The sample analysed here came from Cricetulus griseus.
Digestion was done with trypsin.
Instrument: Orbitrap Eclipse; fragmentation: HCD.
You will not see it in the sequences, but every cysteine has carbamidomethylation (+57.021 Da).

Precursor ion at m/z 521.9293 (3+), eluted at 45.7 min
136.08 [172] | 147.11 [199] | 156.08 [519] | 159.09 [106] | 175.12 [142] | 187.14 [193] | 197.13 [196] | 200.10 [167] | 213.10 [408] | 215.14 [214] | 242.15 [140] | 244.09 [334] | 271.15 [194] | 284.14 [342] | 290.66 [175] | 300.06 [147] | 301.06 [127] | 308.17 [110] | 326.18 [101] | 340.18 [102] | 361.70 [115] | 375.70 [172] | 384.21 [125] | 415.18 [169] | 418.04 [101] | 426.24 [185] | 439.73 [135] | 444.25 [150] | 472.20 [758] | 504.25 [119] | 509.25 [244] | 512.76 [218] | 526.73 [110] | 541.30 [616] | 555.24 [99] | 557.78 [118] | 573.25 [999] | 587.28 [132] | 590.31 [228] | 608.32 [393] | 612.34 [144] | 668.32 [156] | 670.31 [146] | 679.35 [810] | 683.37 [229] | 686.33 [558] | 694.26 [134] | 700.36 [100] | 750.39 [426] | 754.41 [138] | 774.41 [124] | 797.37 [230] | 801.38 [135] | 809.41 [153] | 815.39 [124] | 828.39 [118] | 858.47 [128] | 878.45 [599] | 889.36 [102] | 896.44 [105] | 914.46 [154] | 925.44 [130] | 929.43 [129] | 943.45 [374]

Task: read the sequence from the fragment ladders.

With a charge of 3+, the precursor at m/z 521.9293 amounts to 1562.766 Da as a neutral molecule.

y ions read from the C-terminal end; the starting point is water plus a proton (19.018):
y1 156.08: +137.06 = H
y2 213.10: +57.02 = G
y3 284.14: +71.04 = A
y4 415.18: +131.04 = M
y5 472.20: +57.02 = G
y6 573.25: +101.05 = T
y7 686.33: +113.08 = L/I
Gap between the last y ion and the whole peptide (MH+): 877.44 = a stretch of undetermined residues

Start at 1.007 (a proton) and follow the b series from the N-terminus:
b(n) 308.17: +307.16 = a stretch of undetermined residues
b(n) 509.25: +201.08 = a gap consistent with N + S
b(n) 608.32: +99.07 = V
b(n) 679.35: +71.03 = A
b(n) 750.39: +71.04 = A
b(n) 878.45: +128.06 = Q

These singly charged ions give only part of the sequence: [307.16 Da][201.08 Da]VAAQLTGMAGH. Mass does not tell L from I, so L stands for either.

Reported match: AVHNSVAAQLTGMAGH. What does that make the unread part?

AVH weighs 307.164, for the gap of 307.16.
NS weighs 201.075, for the gap of 201.08.
Total: 1562.762 Da calculated, 1562.766 Da from the precursor.

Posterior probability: 0.99
Peak annotations:
y1: 156.08
int(LT-CO): 187.14
int(LT-H2O): 197.13
int(AQ): 200.10
y2: 213.10
int(LT): 215.14
int(QL): 242.15
y3: 284.14
b3: 308.17
b7^2+: 340.18
b8^2+: 375.70
y4: 415.18
b9^2+: 439.73
y5: 472.20
b5: 509.25
y6-H2O: 555.24
y6: 573.25
b6-H2O: 590.31
b6: 608.32
y7-H2O: 668.32
b7: 679.35
y7: 686.33
b8: 750.39
y8-NH3: 797.37
b9: 878.45